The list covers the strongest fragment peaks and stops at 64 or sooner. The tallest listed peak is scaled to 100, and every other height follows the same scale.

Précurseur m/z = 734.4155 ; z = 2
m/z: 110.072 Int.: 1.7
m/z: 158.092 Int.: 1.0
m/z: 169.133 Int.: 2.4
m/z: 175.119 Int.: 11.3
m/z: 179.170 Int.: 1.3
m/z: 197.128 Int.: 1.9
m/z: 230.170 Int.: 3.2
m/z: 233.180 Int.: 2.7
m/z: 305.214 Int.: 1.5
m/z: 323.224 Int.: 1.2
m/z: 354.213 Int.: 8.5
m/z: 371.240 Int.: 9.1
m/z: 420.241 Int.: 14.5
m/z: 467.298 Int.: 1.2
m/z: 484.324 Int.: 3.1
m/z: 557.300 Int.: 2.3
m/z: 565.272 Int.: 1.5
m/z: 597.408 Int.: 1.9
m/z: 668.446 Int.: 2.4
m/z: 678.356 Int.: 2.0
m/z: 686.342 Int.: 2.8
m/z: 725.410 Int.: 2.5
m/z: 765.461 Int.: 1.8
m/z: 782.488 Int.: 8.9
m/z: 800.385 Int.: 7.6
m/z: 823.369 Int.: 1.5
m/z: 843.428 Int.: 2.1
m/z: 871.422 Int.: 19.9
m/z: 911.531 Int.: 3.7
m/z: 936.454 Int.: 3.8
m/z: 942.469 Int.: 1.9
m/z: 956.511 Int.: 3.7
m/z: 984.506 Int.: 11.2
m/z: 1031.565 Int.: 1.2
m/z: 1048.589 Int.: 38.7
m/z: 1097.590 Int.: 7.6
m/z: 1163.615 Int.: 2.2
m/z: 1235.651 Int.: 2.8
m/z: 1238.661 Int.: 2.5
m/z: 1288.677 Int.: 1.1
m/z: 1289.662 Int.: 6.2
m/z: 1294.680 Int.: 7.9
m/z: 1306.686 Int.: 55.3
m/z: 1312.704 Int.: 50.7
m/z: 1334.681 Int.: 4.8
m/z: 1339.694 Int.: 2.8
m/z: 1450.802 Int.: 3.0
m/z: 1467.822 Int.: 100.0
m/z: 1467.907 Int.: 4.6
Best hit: [+304.2071]-DHENALLPVR, probability 0.99
Formula: C58[13C]7H107N17[15N]2O19; Monoisotopic mass: 1466.8166 Da; Bonds covered: 8 of 9; Protein: Complement factor B-like (LOC103052347, A0A9F2REA6); Organism: Python bivittatus; Order taken from the database: P8-V9
Assignments:
Imm-H	110.072
y1-NH3	158.092
y1	175.119
cleaved tag	305.214
y3-NH3	354.213
y3	371.240
b1	420.241
y4-NH3	467.298
y4	484.324
b2	557.300
y5	597.408
y6	668.446
b3	686.342
p-H2O 2+	725.410
y7-NH3	765.461
y7	782.488
b4	800.385
a5	843.428
b5	871.422
y8	911.531
a6	956.511
b6	984.506
y9-NH3	1031.565
y9	1048.589
b7	1097.590
p	1467.822

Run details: The sample is from Python bivittatus. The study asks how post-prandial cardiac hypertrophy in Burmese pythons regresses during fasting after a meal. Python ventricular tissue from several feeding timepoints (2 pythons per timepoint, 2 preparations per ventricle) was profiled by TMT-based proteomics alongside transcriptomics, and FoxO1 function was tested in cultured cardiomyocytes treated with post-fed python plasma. Recorded for this sample: material: heart ventricle tissue; mixed: pooled feeding timepoints (TMT multiplex). Protease: trypsin. Note that the instrument was Q Exactive HF-X. Fragment m/z values are singly charged equivalents where a charge could be assigned, and as recorded otherwise.